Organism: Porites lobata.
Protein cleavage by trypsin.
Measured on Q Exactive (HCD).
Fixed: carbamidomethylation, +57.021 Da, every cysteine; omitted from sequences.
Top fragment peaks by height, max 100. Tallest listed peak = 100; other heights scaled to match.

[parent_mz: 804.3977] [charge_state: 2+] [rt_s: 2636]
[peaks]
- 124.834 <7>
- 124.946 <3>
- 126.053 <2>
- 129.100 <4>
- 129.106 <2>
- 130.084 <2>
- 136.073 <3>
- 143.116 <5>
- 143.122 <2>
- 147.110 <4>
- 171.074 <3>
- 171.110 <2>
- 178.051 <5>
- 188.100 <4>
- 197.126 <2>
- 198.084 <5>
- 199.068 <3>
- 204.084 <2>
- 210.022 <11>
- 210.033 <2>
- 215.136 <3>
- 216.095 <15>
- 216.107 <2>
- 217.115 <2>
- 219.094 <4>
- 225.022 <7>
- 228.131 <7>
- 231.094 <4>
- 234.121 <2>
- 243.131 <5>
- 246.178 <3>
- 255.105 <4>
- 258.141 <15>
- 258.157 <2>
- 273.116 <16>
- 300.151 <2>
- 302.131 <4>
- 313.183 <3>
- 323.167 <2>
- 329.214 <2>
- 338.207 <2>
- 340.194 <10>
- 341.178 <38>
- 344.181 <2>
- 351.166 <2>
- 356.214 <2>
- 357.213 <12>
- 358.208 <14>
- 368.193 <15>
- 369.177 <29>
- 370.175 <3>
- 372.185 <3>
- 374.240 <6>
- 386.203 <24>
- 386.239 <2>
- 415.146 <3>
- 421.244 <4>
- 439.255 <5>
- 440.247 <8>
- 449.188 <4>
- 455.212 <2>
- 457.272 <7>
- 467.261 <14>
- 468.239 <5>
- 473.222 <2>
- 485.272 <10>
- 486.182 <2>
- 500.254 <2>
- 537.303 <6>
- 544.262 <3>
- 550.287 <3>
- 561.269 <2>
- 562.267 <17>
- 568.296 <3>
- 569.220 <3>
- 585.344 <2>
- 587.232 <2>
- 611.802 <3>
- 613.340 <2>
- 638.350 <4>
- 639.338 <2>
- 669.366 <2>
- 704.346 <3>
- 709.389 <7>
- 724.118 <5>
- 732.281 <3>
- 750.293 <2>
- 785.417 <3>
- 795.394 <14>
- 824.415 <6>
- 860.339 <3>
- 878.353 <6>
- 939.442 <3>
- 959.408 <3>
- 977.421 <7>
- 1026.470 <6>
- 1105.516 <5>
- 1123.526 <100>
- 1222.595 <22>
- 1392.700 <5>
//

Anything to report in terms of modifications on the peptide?
No, there is none to report.

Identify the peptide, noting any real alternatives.
QSGIVPSDDATYQVK
Match probability: 0.99

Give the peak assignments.
130.084: y1-NH3
136.073: imm. Y
147.110: y1
188.100: a2
198.084: b2-H2O
199.068: b2-NH3
216.095: b2
246.178: y2
255.105: b3-H2O
273.116: b3
357.213: y3-NH3
358.208: a4
368.193: b4-H2O
369.177: b4-NH3
374.240: y3
386.203: b4
415.146: internal PSDD
467.261: b5-H2O
485.272: b5
486.182: internal PSDDA
537.303: y4
562.267: y10²⁺
587.232: internal PSDDAT
611.802: y11²⁺
638.350: y5
709.389: y6
795.394: parent-H2O²⁺
824.415: y7
939.442: y8
1026.470: y9
1105.516: y10-H2O
1123.526: y10
1222.595: y11
1392.700: y13

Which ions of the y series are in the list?
y1, y2, y3, y4, y5, y6, y7, y8, y9, y10, y11 and y13.

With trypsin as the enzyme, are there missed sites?
No missed sites.

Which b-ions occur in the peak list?
b2, b3, b4 and b5.

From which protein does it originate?
Uncharacterized protein (PLOB_00045467, A0ABN8N5L6), residues 168 to 182.